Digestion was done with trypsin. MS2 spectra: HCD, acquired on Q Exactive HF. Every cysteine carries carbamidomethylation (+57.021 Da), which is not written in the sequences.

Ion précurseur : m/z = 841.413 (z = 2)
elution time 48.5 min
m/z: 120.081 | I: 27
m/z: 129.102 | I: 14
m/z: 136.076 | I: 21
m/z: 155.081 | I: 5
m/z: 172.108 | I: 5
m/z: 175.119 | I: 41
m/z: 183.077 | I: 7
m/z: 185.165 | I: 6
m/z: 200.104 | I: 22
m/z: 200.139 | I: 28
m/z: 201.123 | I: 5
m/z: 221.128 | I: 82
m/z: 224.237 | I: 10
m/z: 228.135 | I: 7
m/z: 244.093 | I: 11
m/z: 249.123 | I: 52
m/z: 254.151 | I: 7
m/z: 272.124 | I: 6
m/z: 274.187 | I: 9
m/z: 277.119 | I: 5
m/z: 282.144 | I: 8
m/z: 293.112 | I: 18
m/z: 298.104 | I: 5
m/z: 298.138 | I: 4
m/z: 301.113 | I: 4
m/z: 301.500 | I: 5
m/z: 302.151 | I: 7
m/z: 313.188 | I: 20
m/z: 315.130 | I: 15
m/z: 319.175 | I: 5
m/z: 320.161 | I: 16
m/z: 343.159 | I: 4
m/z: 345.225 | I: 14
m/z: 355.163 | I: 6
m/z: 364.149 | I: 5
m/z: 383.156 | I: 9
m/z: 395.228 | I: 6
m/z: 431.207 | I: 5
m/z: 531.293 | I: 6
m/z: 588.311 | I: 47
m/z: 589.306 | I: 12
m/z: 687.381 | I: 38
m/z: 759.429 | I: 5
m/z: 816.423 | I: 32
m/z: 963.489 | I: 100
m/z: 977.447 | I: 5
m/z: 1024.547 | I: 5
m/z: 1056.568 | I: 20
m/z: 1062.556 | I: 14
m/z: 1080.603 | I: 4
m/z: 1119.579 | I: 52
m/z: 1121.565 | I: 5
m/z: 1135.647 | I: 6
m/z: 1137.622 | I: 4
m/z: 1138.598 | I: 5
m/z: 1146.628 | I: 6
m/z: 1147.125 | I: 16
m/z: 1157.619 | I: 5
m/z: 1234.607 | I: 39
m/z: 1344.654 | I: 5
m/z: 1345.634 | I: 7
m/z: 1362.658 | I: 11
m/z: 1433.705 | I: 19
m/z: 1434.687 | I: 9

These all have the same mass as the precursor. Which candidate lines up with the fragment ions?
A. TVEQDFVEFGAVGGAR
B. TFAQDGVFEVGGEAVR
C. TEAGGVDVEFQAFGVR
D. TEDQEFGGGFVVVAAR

B fits best. b and y ions matched to peaks: 2 for A, 15 for B, 2 for C and 1 for D.

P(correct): 99%
Peaks accounted for: y1 at 175.119 | y2 at 274.187 | y3 at 345.225 | y5 at 531.293 | y6 at 588.311 | y7 at 687.381 | y8 at 816.423 | y9 at 963.489 | y10 at 1062.556 | y11 at 1119.579 | y12 at 1234.607 | y13 at 1362.658 | y14 at 1433.705 | b2 at 249.123 | b3 at 320.161 | y13-18 at 1344.654 | y13-17 at 1345.634 | b3-18 at 302.151 | a2 at 221.128 | AQ-28 internal at 172.108 | AQ internal at 200.104 | QD internal at 244.093 | DGV internal at 272.124 | FE internal at 277.119 | QDG internal at 301.113 | AQD internal at 315.130 | EVGG internal at 343.159 | imm(F) at 120.081